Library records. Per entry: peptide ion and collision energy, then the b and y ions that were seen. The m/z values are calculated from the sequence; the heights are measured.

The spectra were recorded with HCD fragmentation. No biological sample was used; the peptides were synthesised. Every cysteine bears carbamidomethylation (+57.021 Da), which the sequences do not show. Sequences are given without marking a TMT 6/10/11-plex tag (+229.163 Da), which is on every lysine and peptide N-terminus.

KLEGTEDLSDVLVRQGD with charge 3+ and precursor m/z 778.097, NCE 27
134.045 1 y1
294.218 4 b1(2+)
319.125 4 y3
350.760 5 b2(2+)
415.281 30 b3(2+)
443.792 5 b4(2+)
475.226 13 y4
494.316 11 b5(2+)
558.837 23 b6(2+)
574.294 9 y5
587.428 2 b1
616.350 100 b7(2+)
672.892 33 b8(2+)
687.378 15 y6
716.408 19 b9(2+)
773.922 89 b10(2+)
786.447 34 y7
823.456 29 b11(2+)
879.998 19 b12(2+)
901.474 10 y8
929.532 9 b13(2+)
988.506 18 y9
1101.590 20 y10
1216.617 6 y11
1345.659 2 y12
1503.729 2 y14

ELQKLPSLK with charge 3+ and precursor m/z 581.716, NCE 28
337.226 4 y4(2+)
359.213 8 b1
376.276 7 y1
472.297 4 b2
479.310 22 b4(2+)
489.360 3 y2
535.852 100 b5(2+)
572.397 5 y6(2+)
576.392 11 y3
584.379 2 b6(2+)
600.355 2 b3
627.895 5 b7(2+)
636.426 6 y7(2+)
673.445 37 y4
684.437 4 b8(2+)
692.968 9 y8(2+)
786.529 3 y5

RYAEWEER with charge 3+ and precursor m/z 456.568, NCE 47
175.119 100 y1
193.639 25 b1(2+)
304.162 53 y2
310.690 3 b3(2+)
375.211 21 b4(2+)
386.271 12 b1
433.204 25 y3
468.250 4 b5(2+)
619.283 20 y4
748.326 6 y5
749.414 9 b4
819.363 7 y6
982.427 4 y7

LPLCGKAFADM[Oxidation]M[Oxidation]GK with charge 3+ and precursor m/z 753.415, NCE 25
343.254 100 b1
673.407 12 b8(2+)
708.926 12 b9(2+)
727.368 25 y4
766.439 75 b10(2+)
958.496 100 y13(2+)

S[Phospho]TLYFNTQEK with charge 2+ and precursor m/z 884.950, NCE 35
376.276 100 y1
397.169 30 b1
505.318 57 y2
611.300 12 b3
633.377 37 y3
734.425 48 y4
774.364 13 b4
848.468 44 y5
921.432 5 b5
995.536 43 y6
1158.599 28 y7
1271.683 6 y8
1372.731 8 y9

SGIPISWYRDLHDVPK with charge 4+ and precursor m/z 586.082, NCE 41
237.168 14 y2(2+)
317.202 5 b1
374.224 22 b2
376.276 42 y1
412.745 2 y5(2+)
473.328 100 y2
487.308 92 b3
552.302 1 b12(3+)
572.397 8 y3
584.361 2 b4
590.644 5 b13(3+)
645.364 4 b9(2+)
686.383 2 y9(2+)
687.424 6 y4
697.445 6 b5
702.877 61 b10(2+)
759.419 26 b11(2+)
779.422 2 y10(2+)
784.477 5 b6
822.938 4 y11(2+)
827.949 1 b12(2+)
885.462 8 b13(2+)

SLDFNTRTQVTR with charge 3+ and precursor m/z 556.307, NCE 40
175.119 59 y1
276.167 47 y2
317.202 16 b1
375.235 11 y3
380.725 2 y6(2+)
430.286 16 b2
488.270 3 y8(2+)
503.294 14 y4
532.290 5 b7(2+)
545.313 100 b3
561.804 59 y9(2+)
582.814 6 b8(2+)
604.341 33 y5
619.318 6 y10(2+)
646.843 22 b9(2+)
675.860 4 y11(2+)
692.382 19 b4
696.378 5 b10(2+)
746.901 10 b11(2+)
806.425 13 b5
907.472 5 b6
1292.680 2 b9

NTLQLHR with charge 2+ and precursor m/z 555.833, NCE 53
175.119 100 y1
312.178 12 y2
344.213 36 b1
425.262 6 y3
445.261 74 b2
553.320 3 y4
558.345 50 b3
666.405 2 y5
686.403 34 b4

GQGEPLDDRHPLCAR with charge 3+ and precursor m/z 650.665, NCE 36
175.119 26 y1
246.156 4 y2
287.192 4 b1
308.665 2 y5(2+)
377.195 8 y6(2+)
406.187 3 y3
415.250 6 b2
455.245 49 y7(2+)
472.272 6 b3
512.759 100 y8(2+)
519.271 2 y4
599.307 23 b9(2+)
601.314 45 b4
616.324 32 y5
667.836 12 b10(2+)
675.341 29 y11(2+)
698.367 3 b5
753.382 25 y6
768.373 4 y13(2+)
772.905 4 b12(2+)
811.451 6 b6
832.402 3 y14(2+)
852.920 4 b13(2+)
888.438 11 b14(2+)
909.484 4 y7
926.478 51 b7
1024.510 3 y8
1041.505 16 b8

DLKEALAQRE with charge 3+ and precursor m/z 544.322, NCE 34
148.060 10 y1
304.162 6 y2
344.193 2 y6(2+)
345.197 40 b1
408.273 16 b3(2+)
432.220 4 y3
458.281 7 b2
472.794 55 b4(2+)
503.257 11 y4
508.313 83 b5(2+)
564.855 100 b6(2+)
587.343 16 y8(2+)
600.374 78 b7(2+)
616.341 11 y5
643.885 71 y9(2+)
664.403 39 b8(2+)
687.378 21 y6
816.421 9 y7